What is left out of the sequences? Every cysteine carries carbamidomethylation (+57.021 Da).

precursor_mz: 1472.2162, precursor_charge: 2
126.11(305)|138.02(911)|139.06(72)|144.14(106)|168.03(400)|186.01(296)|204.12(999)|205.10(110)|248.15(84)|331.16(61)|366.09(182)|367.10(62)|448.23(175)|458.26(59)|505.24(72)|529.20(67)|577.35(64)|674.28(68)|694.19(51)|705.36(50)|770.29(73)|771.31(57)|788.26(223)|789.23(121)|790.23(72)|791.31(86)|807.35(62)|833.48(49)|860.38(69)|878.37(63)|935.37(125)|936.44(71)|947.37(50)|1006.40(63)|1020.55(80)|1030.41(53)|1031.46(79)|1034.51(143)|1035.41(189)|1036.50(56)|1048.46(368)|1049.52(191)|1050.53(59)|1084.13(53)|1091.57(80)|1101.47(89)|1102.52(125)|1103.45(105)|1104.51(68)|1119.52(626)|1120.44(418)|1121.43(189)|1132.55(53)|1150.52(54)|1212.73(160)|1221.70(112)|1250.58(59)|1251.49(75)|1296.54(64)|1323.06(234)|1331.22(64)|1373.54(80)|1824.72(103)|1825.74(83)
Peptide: KLSENTDFLAPGVSSFTDSNQQESITK (secure)
PTMs: none; Formula: C126H199N33O48; Mass error: +1.1 ppm; Share of listed intensity explained: 40%; From protein: SPARC-like protein 1 (SPARCL1, Q14515); Stretches of unproven order: K1-E4, N5-D7, P11-F16, T17-D18, S24-I25, T26-K27
Assignments:
y(2) 248.15
y(4) 448.23
b(4) 458.26
y(5) 577.35
y(6) 705.36
b(7)-H2O 770.29
b(7) 788.26
b(7) isotope 789.23
y(7) 833.48
b(8) 935.37
b(8) isotope 936.44
y(8) 947.37
a(9) 1020.55
b(9)-H2O 1030.41
b(9)-NH3 1031.46
y(9) 1034.51
b(9) 1048.46
b(9) isotope 1049.52
a(10) 1091.57
b(10)-H2O 1101.47
b(10)-NH3 1102.52
b(10)-NH3 isotope 1103.45
b(10) 1119.52
b(10) isotope 1120.44
y(10)-NH3 1132.55
y(11) 1250.58
y(17) 1824.72
y(17) isotope 1825.74

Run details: organism=Homo sapiens. CSF (1 mL) taken before anesthetic administration, centrifuged within one hour, stored at -80 °C; label-free LC-MS/MS on an Orbitrap Fusion Lumos. Experimental condition: material: cerebrospinal fluid. The proteins were cleaved with trypsin. Acquired on Orbitrap Fusion Lumos with HCD. MS2 resolution: low (0.5 m/z tolerance).